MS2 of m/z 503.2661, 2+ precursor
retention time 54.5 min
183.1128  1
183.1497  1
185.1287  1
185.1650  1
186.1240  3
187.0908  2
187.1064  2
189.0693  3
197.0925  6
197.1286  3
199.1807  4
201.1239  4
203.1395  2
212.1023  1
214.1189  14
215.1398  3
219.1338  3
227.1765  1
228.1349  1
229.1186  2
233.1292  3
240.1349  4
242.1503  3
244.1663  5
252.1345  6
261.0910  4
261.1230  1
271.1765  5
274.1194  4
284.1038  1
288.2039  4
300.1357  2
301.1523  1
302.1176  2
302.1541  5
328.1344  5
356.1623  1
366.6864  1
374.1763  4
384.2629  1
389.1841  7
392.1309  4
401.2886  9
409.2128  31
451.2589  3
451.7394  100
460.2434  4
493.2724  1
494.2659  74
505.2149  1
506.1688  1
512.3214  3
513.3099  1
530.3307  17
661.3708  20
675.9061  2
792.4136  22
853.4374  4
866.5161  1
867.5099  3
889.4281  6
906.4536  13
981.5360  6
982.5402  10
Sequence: VNMMELIR (99%)
Elemental formula: C42H76N12O12S2
Calculated mass: 1004.5147 Da
Error: +2.9 ppm
Intensity explained: 32%
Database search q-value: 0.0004
Neutral mass: 1004.518 Da
Specificity: one end was not made by the enzyme
Assignments: a2 = 186.12, b2-NH3 = 197.09, int(LI-CO) = 199.18, b2 = 214.12, int(LI) = 227.18, int(ME) = 261.09, y2-NH3 = 271.18, y2 = 288.20, b3-NH3 = 328.13, int(MEL-H2O) = 356.16, int(MEL) = 374.18, y3-NH3 = 384.26, int(MME) = 392.13, y3 = 401.29, int(MMEL) = 505.21, y4-H2O = 512.32, y4 = 530.33, y5 = 661.37, y6 = 792.41, y7-NH3 = 889.43, y7 = 906.45

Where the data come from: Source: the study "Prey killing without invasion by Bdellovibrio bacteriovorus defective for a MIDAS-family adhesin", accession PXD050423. Recorded for this sample: organism: Escherichia coli prey with Bdellovibrio bacteriovorus predator; strain: B. bacteriovorus HD100 Δbd0875 on E. coli S17-1; material: empty bdelloplasts enriched by Percoll gradient; genotype: predator deletion of bd0875 (MIDAS adhesin). Proteolysis: trypsin. The peptide ions were fragmented by HCD; the mass spectrometer was Q Exactive.